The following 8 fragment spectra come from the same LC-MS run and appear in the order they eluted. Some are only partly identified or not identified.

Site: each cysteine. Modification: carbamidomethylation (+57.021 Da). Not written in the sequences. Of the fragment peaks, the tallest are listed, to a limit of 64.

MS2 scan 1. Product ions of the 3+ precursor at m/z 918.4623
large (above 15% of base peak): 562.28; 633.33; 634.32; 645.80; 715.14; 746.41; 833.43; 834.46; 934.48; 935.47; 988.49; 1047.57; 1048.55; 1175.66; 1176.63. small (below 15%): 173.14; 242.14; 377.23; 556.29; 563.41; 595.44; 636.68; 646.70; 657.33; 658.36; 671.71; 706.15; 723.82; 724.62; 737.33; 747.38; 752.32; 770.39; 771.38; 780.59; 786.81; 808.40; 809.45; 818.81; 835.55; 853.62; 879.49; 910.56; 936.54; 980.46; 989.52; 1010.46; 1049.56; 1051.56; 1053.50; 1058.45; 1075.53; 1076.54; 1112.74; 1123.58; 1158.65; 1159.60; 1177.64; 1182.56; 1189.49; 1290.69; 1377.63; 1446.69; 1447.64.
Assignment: FAAEHTIFASNTSSLQITSIANATTR picked at isotope +1
Conf.: 0.50
Could also be: FAAEHTIFASNTSSLQ(+0.98)ITSIANATTR (0.35)
Measured neutral mass: 2752.365 Da (M+1 peak)
Fragment ions (best match): y3 at 377.23, y5 at 562.28, y6 at 633.33, y7 at 746.41, y8 at 833.43, y9 at 934.48, y10 at 1047.57, y11 at 1175.66, b5 at 556.29, b6 at 657.33, b7 at 770.39, b9 at 988.49, b10 at 1075.53, b11 at 1189.49, b11(2+) at 595.44, b12 at 1290.69, b12(2+) at 645.80, b13 at 1377.63, b16(2+) at 853.62, b7-H2O at 752.32, b10-NH3 at 1058.45, b14-H2O at 1446.69, b14-H2O(2+) at 723.82, b15-H2O(2+) at 780.59, b20-H2O(2+) at 1051.56, y11-NH3 or y22-H2O(2+) at 1158.65, y5 iso1 at 563.41, y6 iso1 at 634.32, y7 iso1 at 747.38, y8 iso1 at 834.46, y9 iso1 at 935.47, b9 iso1 at 989.52, b10 iso1 at 1076.54, y11 iso1 at 1176.63, b14-H2O iso1 at 1447.64

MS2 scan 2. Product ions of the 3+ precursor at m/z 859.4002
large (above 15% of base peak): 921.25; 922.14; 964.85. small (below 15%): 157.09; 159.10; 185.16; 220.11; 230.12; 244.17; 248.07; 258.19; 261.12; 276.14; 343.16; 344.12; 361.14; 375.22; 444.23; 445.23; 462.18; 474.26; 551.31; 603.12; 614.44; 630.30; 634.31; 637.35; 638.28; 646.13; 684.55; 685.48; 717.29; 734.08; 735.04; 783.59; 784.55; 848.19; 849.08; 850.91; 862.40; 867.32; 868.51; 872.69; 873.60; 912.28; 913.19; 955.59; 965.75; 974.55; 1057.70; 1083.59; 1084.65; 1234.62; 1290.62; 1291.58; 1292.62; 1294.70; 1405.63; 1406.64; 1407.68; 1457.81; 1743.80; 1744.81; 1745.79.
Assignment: CSLTWSPPLQ(+0.98)DGGSDISHYVVEK
Conf.: 0.35
Could also be: CSLTWSPPLQDGGSDISHYVVEK picked at isotope +1 (0.05)
Measured neutral mass: 2575.179 Da
Fragment ions (best match): y2 at 276.14, y3 at 375.22, y4 at 474.26, y5 at 637.35, y8 at 974.55, y12 at 1290.62, y13 at 1405.63, y16 at 1744.81, y16(2+) at 872.69, y17(2+) at 921.25, y18(2+) at 964.85, b2 at 248.07, b3 at 361.14, b4 at 462.18, y2-H2O at 258.19, b2-H2O at 230.12, b3-H2O at 343.16, b4-H2O at 444.23, b5-H2O at 630.30, b6-H2O at 717.29, a2 at 220.11, immonium W at 159.10, y16 iso1 at 1745.79

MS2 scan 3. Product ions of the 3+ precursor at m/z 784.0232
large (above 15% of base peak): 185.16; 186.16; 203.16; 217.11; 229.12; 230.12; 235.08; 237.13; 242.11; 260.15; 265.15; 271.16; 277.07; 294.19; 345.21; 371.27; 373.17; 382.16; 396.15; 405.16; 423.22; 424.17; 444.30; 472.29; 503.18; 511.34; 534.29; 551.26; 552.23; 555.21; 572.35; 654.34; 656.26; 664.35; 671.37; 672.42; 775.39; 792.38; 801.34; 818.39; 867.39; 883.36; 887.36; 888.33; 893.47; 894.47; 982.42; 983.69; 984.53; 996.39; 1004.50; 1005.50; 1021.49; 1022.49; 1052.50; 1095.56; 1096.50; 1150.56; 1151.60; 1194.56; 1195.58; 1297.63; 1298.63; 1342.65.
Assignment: AGGANSNVFSM(+15.99)FEQ(+0.98)TQIQEFK
Conf.: 0.40
Could also be: AGGANSNVFSM(+15.99)FEQTQIQEFK picked at isotope +1 (0.30); AGGANSNVFSM(+15.99)FEQTQ(+0.98)IQEFK (0.15)
Protein match: Myosin regulatory light chain 2, ventricular/cardiac muscle isoform (MYL2, P10916); Organism: Homo sapiens; Measured neutral mass: 2349.048 Da
Fragment ions (best match): y2 at 294.19, y3 at 423.22, y4 at 551.26, y5 at 664.35, y6 at 792.38, y7 at 893.47, y8 at 1022.49, y9 at 1151.60, b3 at 186.16, b5 at 371.27, b7 at 572.35, b8 at 671.37, b9 at 818.39, b11 at 1052.50, b9-NH3 at 801.34, b10-H2O(2+) at 444.30, b13-H2O(2+) or b13-NH3(2+) at 656.26, y4 iso1 at 552.23, b8 iso1 at 672.42, y7 iso1 at 894.47

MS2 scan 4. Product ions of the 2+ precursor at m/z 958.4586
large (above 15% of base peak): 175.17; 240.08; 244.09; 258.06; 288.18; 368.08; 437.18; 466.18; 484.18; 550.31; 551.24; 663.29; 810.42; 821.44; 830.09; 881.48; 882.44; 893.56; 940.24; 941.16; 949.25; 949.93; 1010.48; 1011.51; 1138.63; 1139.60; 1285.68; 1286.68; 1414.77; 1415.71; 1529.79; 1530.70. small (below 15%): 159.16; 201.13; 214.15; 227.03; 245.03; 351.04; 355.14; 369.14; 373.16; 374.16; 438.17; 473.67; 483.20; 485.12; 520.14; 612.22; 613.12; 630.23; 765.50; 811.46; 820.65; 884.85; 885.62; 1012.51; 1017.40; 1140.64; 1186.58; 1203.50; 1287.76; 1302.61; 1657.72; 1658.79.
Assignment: EQQDEFKEAFLLFDR picked at isotope +1
Conf.: 0.55
Could also be: none close
Measured neutral mass: 1914.903 Da (M+1 peak)
Fragment ions: y1 at 175.17, y3 at 437.18, y4 at 550.31, y5 at 663.29, y6 at 810.42, y7 at 881.48, y8 at 1010.48, y9 at 1138.63, y10 at 1285.68, y11 at 1414.77, y12 at 1529.79, y12(2+) at 765.50, y13 at 1657.72, y14(2+) at 893.56, b2 at 258.06, b5 at 630.23, b2-H2O at 240.08, b3-H2O at 368.08, b4-H2O at 483.20, b4-NH3 at 484.18, b5-H2O at 612.22, b8-NH3 at 1017.40, precursor-H2O(2+) at 949.25, precursor-NH3(2+) at 949.93, y3 iso1 at 438.17, y6 iso1 at 811.46, y7 iso1 at 882.44, y8 iso1 at 1011.51, y9 iso1 at 1139.60, y12 iso1 at 1530.70

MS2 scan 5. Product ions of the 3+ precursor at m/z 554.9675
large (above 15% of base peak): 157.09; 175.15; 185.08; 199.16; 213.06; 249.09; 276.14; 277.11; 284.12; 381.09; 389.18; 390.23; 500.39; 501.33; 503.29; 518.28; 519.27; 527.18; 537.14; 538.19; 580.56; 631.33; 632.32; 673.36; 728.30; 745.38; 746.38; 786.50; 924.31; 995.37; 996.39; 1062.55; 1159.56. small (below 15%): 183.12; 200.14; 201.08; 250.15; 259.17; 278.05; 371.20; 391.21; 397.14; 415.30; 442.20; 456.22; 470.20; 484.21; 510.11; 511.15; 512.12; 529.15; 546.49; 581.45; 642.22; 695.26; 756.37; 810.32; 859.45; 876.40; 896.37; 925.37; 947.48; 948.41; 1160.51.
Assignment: YILLPDAMNIELTR picked at isotope +1
Conf.: 0.90
Could also be: none close
Elemental formula: C75H124N18O22S; Protein match: Nebulin (NEB, P20929); Organism: Homo sapiens; Measured neutral mass: 1661.881 Da (M+1 peak)
Fragment ions: y1 at 175.15, y2 at 276.14, y3 at 389.18, y4 at 518.28, y5 at 631.33, y6 at 745.38, y7 at 876.40, y8 at 947.48, y9 at 1062.55, y10 at 1159.56, y10(2+) at 580.56, b2 at 277.11, b3 at 390.23, b4 at 503.29, b7 at 786.50, y1-H2O at 157.09, y3-H2O at 371.20, y7-NH3 at 859.45, a2 at 249.09, b2-H2O or y2-NH3 at 259.17, b3 iso1 at 391.21, y4 iso1 at 519.27, y5 iso1 at 632.32, y6 iso1 at 746.38, y8 iso1 at 948.41, y10 iso1 at 1160.51

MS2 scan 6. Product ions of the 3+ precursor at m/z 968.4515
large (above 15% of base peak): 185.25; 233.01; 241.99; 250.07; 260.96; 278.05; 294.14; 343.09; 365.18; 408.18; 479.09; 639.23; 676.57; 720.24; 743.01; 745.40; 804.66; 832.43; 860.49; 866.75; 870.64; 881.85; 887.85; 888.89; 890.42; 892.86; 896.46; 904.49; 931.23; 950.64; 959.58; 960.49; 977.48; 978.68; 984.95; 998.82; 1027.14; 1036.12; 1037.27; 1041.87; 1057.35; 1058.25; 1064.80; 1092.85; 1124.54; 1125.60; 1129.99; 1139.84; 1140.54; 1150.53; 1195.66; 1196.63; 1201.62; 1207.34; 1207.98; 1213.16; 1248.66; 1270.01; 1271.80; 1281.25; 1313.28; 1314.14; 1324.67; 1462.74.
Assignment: AGLTM(+15.99)N(+0.98)DIDAFEFHEAFSGQILANFK
Conf.: 0.90
Could also be: none close
Elemental formula: C131H191N31O42S; Protein match: Trifunctional enzyme subunit beta, mitochondrial (HADHB, P55084); Organism: Homo sapiens; Measured neutral mass: 2902.333 Da
Fragment ions: y2 at 294.14, y3 at 408.18, y4 at 479.09, y8 at 890.42, y9 at 977.48, y10 at 1124.54, y11 at 1195.66, y12 at 1324.67, y17(2+) at 978.68, y19(2+) at 1092.85, y20(2+) at 1150.53, y21(2+) at 1207.98, y22(2+) at 1281.25, b4 at 343.09, b7 at 720.24, b22(2+) at 1213.16, b23(2+) at 1248.66, y18(2+) or b19(2+) at 1036.12, y11 iso1 at 1196.63

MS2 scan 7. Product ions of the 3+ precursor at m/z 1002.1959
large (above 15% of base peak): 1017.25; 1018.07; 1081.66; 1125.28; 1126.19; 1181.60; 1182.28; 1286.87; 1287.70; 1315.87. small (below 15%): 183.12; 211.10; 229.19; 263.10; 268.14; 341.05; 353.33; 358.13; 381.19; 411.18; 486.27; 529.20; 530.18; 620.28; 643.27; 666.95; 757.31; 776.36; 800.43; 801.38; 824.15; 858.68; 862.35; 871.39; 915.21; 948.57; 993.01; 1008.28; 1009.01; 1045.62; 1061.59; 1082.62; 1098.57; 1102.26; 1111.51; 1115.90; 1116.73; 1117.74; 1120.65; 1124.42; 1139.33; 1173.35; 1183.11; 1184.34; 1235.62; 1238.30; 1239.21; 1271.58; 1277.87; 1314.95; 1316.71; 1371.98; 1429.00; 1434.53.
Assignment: FDLGPLLSEPLVLYN(+0.98)QNLSNRPSFNR
Conf.: 0.50
Could also be: FDLGPLLSEPLVLYNQNLSN(+0.98)RPSFNR (0.20); FDLGPLLSEPLVLYNQN(+0.98)LSNRPSFNR (0.10); FDLGPLLSEPLVLYNQ(+0.98)NLSNRPSFNR (0.05)
Protein match: Myozenin-1 (MYOZ1, Q9NP98); Organism: Homo sapiens; Measured neutral mass: 3003.566 Da
Fragment ions (best match): y5 at 620.28, y6 at 776.36, y11(2+) at 666.95, y14(2+) at 862.35, y17(2+) at 1017.25, y18(2+) at 1081.66, y19(2+) at 1125.28, y20(2+) at 1181.60, y21(2+) at 1238.30, y22(2+) at 1286.87, y23(2+) at 1314.95, y24(2+) at 1371.98, b2 at 263.10, b6 at 643.27, b3-H2O at 358.13

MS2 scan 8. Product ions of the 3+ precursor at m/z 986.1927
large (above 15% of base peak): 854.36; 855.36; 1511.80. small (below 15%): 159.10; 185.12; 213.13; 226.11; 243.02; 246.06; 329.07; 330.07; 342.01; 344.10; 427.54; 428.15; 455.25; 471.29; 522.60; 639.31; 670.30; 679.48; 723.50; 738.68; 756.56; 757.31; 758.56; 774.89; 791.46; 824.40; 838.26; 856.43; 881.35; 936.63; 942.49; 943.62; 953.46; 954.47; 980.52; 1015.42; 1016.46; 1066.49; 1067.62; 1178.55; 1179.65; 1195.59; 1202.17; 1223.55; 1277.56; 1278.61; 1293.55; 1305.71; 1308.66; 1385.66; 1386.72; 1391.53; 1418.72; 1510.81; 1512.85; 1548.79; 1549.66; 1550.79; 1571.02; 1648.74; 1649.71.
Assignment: LAWPPLLTADSGYYVLELVPSAQPGAAR picked at isotope +1
Conf.: 0.90
Could also be: none close
Elemental formula: C138H211N33O39; Measured neutral mass: 2955.556 Da (M+1 peak)
Fragment ions: y2 at 246.06, y5 at 471.29, y7 at 670.30, y8 at 757.31, y9 at 854.36, y10 at 953.46, y11 at 1066.49, y12 at 1195.59, y13 at 1308.66, y26(2+) at 1386.72, b2 at 185.12, b7 at 791.46, b13 at 1385.66, b14 at 1548.79, b14(2+) at 774.89, b15(2+) at 824.40, y12-NH3 at 1178.55, immonium W at 159.10, y9 iso1 at 855.36, y10 iso1 at 954.47, b14 iso1 at 1549.66

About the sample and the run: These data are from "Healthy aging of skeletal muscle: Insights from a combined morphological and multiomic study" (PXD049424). The sample comes from Homo sapiens. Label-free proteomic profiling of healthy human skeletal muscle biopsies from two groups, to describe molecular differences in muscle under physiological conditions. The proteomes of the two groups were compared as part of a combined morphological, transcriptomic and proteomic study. The sample: material: skeletal muscle biopsy; clinical group: healthy (no neuromuscular disorder); extract: whole tissue protein lysate, tryptic digest. The protease used was trypsin. Acquired on Orbitrap Fusion Lumos with HCD. Expect fragment mass errors of up to 0.5 m/z.